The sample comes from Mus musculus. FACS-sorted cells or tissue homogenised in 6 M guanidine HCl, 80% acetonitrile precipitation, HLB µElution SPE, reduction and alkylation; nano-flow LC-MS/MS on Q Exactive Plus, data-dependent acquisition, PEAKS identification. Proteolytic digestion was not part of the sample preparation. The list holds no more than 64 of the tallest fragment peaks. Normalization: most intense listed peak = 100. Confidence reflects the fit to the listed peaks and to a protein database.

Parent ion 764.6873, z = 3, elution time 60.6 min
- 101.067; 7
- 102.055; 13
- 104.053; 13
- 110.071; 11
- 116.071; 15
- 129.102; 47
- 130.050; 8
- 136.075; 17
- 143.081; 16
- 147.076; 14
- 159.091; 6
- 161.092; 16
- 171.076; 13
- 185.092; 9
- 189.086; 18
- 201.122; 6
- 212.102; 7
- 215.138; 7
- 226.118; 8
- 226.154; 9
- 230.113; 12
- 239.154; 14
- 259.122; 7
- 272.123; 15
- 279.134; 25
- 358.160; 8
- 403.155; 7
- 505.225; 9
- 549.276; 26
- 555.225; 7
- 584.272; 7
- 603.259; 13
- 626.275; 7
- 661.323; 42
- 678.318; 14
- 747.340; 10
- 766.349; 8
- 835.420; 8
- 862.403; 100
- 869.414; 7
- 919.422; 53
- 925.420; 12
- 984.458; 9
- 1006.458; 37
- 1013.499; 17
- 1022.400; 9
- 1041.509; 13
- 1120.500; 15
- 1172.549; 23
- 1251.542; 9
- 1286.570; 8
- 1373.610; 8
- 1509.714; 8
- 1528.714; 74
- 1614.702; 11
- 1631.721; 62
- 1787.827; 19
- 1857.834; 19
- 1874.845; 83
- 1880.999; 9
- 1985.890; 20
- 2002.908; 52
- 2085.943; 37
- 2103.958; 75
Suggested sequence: STTQSRPPWMNSGPSENRPY, 0.99
Elemental formula: C97H146N30O33S
Bond coverage: 14 of 19
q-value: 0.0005
Protein match: Splicing factor 1 (Sf1, Q64213)
Taxon: Mus musculus
Measured neutral mass: 2291.040 Da
What each peak is: 279.134 = y2 +PY, 549.276 = y4 +NR, 678.318 = y5 +E, 862.403 = y7 +PS, 919.422 = y8 +G, 1006.458 = y9 +S, 1120.500 = y10 +N, 1251.542 = y11 +M, 626.275 = y11(2+), 1631.721 = y14 +PPW, 1787.827 = y15 +R, 1874.845 = y16 +S, 2002.908 = y17 +Q, 2103.958 = y18 +T, 189.086 = b2 +ST, 505.225 = b5 +TQS, 661.323 = b6 +R, 1041.509 = b9 +PPW, 1172.549 = b10 +M, 1373.610 = b12 +NS, 1857.834 = b17, 747.340 = y6-H2O, 1985.890 = y17-NH3, 2085.943 = y18-H2O, 171.076 = b2-H2O, 272.123 = b3-H2O, 161.092 = a2, 185.092 = int PS, 212.102 = int TQ-H2O, 230.113 = int TQ, 102.055 = E immonium, 104.053 = M immonium, 136.075 = Y immonium, 159.091 = W immonium